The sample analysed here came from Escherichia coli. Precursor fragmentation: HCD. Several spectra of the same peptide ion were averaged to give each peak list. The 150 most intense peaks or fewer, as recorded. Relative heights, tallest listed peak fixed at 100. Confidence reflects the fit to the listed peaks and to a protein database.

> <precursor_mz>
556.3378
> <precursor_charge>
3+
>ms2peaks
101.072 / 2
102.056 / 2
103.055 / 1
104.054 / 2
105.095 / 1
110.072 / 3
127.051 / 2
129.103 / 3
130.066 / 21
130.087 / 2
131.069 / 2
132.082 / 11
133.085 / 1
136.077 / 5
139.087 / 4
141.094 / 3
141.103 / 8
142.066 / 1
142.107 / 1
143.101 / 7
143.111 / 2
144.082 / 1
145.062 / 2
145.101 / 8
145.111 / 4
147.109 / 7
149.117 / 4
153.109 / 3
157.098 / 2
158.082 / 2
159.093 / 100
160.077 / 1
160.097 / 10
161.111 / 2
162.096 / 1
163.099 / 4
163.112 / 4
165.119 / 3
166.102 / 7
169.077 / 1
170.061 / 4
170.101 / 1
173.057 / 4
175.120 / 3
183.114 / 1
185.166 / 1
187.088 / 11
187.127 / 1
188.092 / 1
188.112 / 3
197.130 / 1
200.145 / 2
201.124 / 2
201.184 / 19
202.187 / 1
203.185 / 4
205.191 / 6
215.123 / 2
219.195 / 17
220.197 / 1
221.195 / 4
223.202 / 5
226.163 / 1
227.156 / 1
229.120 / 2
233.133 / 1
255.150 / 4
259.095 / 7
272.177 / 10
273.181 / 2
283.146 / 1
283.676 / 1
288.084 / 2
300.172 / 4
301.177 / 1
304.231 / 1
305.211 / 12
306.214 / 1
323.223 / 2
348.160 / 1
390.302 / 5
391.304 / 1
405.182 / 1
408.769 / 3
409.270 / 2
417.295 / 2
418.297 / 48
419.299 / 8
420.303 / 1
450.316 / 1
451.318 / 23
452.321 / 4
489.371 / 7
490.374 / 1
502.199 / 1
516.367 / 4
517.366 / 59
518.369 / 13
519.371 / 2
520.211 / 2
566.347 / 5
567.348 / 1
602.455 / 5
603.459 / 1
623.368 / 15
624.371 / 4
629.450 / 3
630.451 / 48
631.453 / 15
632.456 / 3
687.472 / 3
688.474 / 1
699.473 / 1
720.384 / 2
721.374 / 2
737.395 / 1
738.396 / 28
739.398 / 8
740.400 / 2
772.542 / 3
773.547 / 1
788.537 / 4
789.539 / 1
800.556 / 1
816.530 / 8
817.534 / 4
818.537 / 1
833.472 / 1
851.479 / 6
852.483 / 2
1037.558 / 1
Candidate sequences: {"[iTRAQ8plex]-LVIWIN[Deamidated]GDK[iTRAQ8plex]": "confident"}
Modified residues: an iTRAQ 8-plex tag on the N-terminus, deamidation on N6 and an iTRAQ 8-plex tag on K9
Elemental formula: C64[13C]14H127N17[15N]2O20
Calculated monoisotopic mass: 1665.9915 Da
Bonds covered: 8 of 8
From protein: Maltose/maltodextrin-binding periplasmic protein (malE, P0AEX9)
Residues: 33-41
Taxon: Escherichia coli
Assigned peaks:
145.06	N[Deamidated]G-CO internal
159.09	Imm-W
160.10	Imm-W iso1
173.06	N[Deamidated]G internal
201.12	IN[Deamidated]-CO internal
226.16	y1++
229.12	IN[Deamidated] internal
272.18	IW-CO internal
273.18	IW-CO internal iso1
283.68	y2++
288.08	N[Deamidated]GD internal
300.17	IW internal
301.18	IW internal iso1
305.21	whole tag
306.21	whole tag iso1
390.30	a1
391.30	a1 iso1
418.30	b1
419.30	b1 iso1
420.30	b1 iso2
451.32	y1
452.32	y1 iso1
489.37	a2
490.37	a2 iso1
517.37	b2
518.37	b2 iso1
519.37	b2 iso2
566.35	y2
567.35	y2 iso1
602.46	a3
603.46	a3 iso1
623.37	y3
624.37	y3 iso1
630.45	b3
631.45	b3 iso1
632.46	b3 iso2
720.38	y4-H2O
721.37	y4-NH3
738.40	y4
739.40	y4 iso1
740.40	y4 iso2
788.54	a4
789.54	a4 iso1
816.53	b4
817.53	b4 iso1
818.54	b4 iso2
833.47	y5-H2O
851.48	y5
852.48	y5 iso1
1037.56	y6